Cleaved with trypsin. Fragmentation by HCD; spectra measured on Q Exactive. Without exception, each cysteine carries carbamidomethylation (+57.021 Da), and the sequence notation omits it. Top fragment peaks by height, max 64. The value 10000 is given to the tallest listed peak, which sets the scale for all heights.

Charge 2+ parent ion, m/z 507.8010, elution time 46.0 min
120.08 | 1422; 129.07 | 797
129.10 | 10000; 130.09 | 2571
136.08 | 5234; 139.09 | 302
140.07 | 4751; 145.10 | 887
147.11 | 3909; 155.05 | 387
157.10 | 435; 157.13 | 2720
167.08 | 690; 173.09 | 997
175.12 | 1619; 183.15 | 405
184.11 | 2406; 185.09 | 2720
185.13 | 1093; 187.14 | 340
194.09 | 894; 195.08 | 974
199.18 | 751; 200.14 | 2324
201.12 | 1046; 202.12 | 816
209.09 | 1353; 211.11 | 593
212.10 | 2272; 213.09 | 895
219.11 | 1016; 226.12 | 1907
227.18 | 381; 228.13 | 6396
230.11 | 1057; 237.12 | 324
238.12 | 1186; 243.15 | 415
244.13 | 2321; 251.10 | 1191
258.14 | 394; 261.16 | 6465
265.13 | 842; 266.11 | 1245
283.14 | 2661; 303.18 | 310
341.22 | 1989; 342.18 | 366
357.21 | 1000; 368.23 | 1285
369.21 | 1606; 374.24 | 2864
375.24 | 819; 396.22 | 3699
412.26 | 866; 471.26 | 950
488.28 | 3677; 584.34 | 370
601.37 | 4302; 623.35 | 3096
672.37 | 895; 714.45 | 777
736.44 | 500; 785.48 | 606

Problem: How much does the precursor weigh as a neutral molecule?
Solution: 1013.587 Da, i.e. (m/z − 1.00728) × 2.

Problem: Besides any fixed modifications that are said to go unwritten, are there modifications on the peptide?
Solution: No modifications to list.

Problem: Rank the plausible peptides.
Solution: QTAIINLNK - firm, 99%

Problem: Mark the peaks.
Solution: {"y1": 147.11, "y2": 261.16, "y3": 374.24, "y4": 488.28, "y5": 601.37, "y6": 714.45, "y7": 785.48, "b2": 230.11, "y1-H2O": 129.10, "y1-NH3": 130.09, "y2-H2O": 243.15, "y2-NH3": 244.13, "y3-NH3": 357.21, "y4-NH3": 471.26, "y5-NH3": 584.34, "b2-H2O": 212.10, "b2-NH3": 213.09, "b3-H2O": 283.14, "b4-H2O": 396.22, "b6-H2O": 623.35, "b7-H2O": 736.44, "a2": 202.12, "IIN internal": 341.22, "NLN internal": 342.18, "AIIN internal": 412.26}

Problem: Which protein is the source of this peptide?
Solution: Uracil-DNA glycosylase-like domain-containing protein (TDE_1957, Q73LA8), residues 97 to 105.

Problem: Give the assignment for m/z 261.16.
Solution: The m/z 261.16 peak is y2, meaning the last 2 residues (NK), charge 1+.

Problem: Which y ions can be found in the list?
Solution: y1, y2, y3, y4, y5, y6 and y7.